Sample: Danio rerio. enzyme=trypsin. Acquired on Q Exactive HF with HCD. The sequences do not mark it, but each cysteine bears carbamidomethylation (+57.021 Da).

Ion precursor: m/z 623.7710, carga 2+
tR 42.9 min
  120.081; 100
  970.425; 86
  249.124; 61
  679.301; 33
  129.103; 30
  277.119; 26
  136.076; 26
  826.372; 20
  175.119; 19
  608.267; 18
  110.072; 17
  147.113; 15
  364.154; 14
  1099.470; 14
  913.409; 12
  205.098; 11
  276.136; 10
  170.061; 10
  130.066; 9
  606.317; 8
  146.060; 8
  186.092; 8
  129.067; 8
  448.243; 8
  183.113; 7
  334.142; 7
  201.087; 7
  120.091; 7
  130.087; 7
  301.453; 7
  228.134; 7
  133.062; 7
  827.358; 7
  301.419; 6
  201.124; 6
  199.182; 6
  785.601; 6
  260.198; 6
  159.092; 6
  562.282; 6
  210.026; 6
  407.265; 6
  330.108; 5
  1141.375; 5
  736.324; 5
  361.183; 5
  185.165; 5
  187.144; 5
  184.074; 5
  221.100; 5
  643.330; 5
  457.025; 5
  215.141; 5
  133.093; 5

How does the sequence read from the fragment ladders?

The 2+ precursor at m/z 623.7710 corresponds to a neutral mass of 1245.527 Da.

y ladder as read from the C-terminus, with water plus a proton (19.018) as the base:
y1 175.119: +156.101 = R
y ion 608.267: +433.148 = an open gap
y ion 679.301: +71.034 = A
y ion 826.372: +147.071 = F
y ion 913.409: +87.037 = S
y ion 970.425: +57.016 = G
y ion 1099.470: +129.045 = E
Mass difference, last y ion to MH+: 147.06 = F

The b ions, taken from the N-terminus, build up from a proton (1.007):
b2 277.119: +276.112 = a mass that would fit E + F
b3 334.142: +57.023 = G

From these steps alone: FEGSFA<gap 433.148>R.

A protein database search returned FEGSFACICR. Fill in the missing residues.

Gap 433.148 -> C[+57.0215]IC[+57.0215] (433.145)
Total: 1245.527 Da calculated, 1245.527 Da from the precursor.

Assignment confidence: 99%
Peaks accounted for: 175.119 y1, 608.267 y4, 679.301 y5, 826.372 y6, 913.409 y7, 970.425 y8, 1099.470 y9, 277.119 b2, 334.142 b3, 249.124 a2, 120.081 imm F